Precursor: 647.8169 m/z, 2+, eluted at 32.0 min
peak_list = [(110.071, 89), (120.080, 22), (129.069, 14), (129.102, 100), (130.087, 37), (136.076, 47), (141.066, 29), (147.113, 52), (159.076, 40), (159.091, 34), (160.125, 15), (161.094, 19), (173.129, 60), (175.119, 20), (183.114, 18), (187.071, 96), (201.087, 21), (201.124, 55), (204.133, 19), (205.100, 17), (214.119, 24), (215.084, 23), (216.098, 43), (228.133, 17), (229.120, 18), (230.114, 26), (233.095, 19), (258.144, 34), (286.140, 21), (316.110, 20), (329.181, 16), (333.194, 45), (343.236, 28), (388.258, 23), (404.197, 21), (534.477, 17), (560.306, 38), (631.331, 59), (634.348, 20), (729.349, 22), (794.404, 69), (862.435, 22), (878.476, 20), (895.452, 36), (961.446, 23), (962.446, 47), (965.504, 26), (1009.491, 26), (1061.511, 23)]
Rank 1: GEVNTYAGDLQK, confident
Mods: none | Mass error: -0.7 ppm | Protein match: Apolipoprotein A-IV (APOA4, P06727) | Residues: 67-78 | Peptide ends: one end was not made by the enzyme | Residues the ladder does not order: G1-E2, G8-D9, L10-Q11
Ions assigned: 129.102 -> y1-18, 187.071 -> b2, 794.404 -> y7, 631.331 -> y6, 147.113 -> y1, 136.076 -> immonium Y, 159.076 -> a2, 560.306 -> y5, 130.087 -> y1-17, 895.452 -> y8, 258.144 -> a3, 1009.491 -> y9, 388.258 -> y3, 286.140 -> b3

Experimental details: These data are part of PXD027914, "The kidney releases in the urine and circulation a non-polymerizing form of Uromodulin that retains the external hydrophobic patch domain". Organism: Homo sapiens. Recorded for this sample: material: urine; method: Orbitrap Exploris 480, FAIMS 3 compensation voltages, 180 min gradient. Digest: trypsin. The fragmentation method was HCD.